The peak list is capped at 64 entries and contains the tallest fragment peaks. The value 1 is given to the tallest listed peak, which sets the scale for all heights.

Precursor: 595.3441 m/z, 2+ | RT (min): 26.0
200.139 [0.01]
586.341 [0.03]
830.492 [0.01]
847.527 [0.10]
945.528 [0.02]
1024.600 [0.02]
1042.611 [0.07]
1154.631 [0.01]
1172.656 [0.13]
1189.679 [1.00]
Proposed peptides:
1. NIDGRRKIAF (confidence 60%)
Observed mass: 1188.674 Da
Fragment annotation:
mz,ion
1189.679,precursor
847.527,y7
586.341,precursor-H2O(2+)
945.528,y8-NH3
1024.600,b9
200.139,a2
830.492,y7-NH3

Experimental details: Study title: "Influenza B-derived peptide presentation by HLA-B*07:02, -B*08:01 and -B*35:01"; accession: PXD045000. Sampled organism(s): Homo sapiens. Conditions of this sample: strain: C1R.B*07:02; material: B-lymphoblastoid cells; genotype: transfected with HLA-B*07:02; treatment: uninfected; extract: HLA class I peptides immunopurified with W6/32 antibody; fraction: pool 5. Enzyme: none (no digestion step). Acquired on Q Exactive.